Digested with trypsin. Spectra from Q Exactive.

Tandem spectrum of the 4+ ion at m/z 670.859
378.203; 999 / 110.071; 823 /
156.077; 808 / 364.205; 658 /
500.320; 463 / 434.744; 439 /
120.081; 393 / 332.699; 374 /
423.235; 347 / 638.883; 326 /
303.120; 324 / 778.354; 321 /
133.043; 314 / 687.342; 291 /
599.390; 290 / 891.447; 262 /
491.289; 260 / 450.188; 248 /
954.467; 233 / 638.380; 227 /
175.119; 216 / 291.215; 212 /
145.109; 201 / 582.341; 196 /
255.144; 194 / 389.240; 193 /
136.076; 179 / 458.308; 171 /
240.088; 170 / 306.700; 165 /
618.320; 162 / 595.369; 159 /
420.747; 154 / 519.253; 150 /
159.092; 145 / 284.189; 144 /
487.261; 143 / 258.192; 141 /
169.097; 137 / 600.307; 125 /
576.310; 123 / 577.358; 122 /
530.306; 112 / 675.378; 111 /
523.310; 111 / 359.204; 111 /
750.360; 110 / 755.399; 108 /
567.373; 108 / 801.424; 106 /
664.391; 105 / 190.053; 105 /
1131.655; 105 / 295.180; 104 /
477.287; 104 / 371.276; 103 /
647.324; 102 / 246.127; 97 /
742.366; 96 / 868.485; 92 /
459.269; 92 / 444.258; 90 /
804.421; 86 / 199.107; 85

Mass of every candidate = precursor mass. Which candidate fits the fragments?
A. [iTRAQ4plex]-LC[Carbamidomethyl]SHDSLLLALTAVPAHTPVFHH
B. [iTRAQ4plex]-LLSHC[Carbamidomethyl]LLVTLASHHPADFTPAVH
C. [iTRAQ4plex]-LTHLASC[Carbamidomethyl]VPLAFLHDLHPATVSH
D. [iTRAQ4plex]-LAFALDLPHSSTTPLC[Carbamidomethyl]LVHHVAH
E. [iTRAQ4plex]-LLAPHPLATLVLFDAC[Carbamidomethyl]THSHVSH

Choice B ([iTRAQ4plex]-LLSHC[Carbamidomethyl]LLVTLASHHPADFTPAVH). The b and y ions that match come to 3 for A, 13 for B, 3 for C, 3 for D and 4 for E.

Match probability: 99%
Explained peaks:
378.203  b5(2+)
110.071  immonium H
156.077  y1
434.744  b6(2+)
120.081  immonium F
423.235  y4
638.883  b10-H2O(2+)
133.043  immonium C(cam)
491.289  b7(2+)
954.467  y9
145.109  tag ion
582.341  b9-H2O(2+)
255.144  y2
458.308  b3
595.369  b4
258.192  b1
169.097  PA internal
577.358  b4-H2O
755.399  b5
567.373  a4
371.276  b2
868.485  b6
199.107  TP internal